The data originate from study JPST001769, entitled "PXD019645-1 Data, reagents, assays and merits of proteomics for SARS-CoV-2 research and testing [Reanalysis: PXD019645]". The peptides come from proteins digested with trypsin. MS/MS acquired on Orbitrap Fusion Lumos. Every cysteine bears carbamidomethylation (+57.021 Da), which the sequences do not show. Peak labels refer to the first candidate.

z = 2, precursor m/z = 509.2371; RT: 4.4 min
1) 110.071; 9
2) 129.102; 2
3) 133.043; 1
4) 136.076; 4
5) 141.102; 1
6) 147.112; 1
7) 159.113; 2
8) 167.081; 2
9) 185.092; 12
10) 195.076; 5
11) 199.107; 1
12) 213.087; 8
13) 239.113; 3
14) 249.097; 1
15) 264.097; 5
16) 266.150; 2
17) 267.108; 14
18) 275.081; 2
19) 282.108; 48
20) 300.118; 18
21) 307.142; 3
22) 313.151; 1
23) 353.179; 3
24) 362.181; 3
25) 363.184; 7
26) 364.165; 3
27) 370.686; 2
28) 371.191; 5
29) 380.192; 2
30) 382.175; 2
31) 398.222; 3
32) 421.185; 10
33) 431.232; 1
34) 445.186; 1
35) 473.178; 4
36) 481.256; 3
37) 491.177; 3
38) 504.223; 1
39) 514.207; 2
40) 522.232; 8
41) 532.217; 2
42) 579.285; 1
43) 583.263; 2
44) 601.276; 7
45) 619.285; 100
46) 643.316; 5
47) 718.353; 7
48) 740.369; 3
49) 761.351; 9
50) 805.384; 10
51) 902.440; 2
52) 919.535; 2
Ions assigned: 129.102 (y1-H2O), 133.043 (Imm-C(cam)), 147.112 (y1), 185.092 (a2), 195.076 (b2-H2O), 199.107 (internal PT), 213.087 (b2), 275.081 (internal GGC), 282.108 (b3-H2O), 300.118 (b3), 307.142 (y2), 313.151 (internal PTGG), 364.165 (y3), 421.185 (y4), 473.178 (internal PTGGC), 504.223 (y5-H2O), 522.232 (y5), 601.276 (y6-H2O), 619.285 (y6), 718.353 (y7), 805.384 (y8), 902.440 (y9)
Sequences that fit:
* DPSVPTGGCK 0.99
PTMs: only the fixed ones
Precursor mass error: -0.0 ppm
Matched intensity: 71%
Bonds covered: 9 of 9
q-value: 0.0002